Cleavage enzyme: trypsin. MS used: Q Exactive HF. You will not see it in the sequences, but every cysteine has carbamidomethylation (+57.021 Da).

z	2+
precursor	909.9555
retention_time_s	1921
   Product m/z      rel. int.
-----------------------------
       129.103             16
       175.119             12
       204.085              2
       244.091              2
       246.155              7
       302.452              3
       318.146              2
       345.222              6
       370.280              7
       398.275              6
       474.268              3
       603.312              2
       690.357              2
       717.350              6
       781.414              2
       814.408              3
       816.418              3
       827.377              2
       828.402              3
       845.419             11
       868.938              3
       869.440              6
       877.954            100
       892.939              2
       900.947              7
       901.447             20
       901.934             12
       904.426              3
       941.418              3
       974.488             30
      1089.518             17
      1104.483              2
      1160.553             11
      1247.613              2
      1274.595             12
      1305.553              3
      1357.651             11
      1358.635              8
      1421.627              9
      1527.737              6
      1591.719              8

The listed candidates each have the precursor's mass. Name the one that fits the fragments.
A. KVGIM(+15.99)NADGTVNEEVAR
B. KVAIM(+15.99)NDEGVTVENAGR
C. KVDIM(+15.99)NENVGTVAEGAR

Pick A, KVGIM(+15.99)NADGTVNEEVAR. b and y ions matched in the spectrum: 15 for A, 2 for B and 5 for C.

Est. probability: 0.99
Peak identities:
175.119	y1
246.155	y2
345.222	y3
474.268	y4
603.312	y5
717.350	y6
816.418	y7
974.488	y9
1089.518	y10
1160.553	y11
1274.595	y12
1421.627	y13
1591.719	y15
398.275	b4
845.419	b8
1527.737	y15-CH4SO
781.414	b8-CH4SO
370.280	a4
877.954	precursor-CH4SO^2
900.947	precursor-H2O^2
901.447	precursor-NH3^2
244.091	int. NE
318.146	int. GIM(+15.99)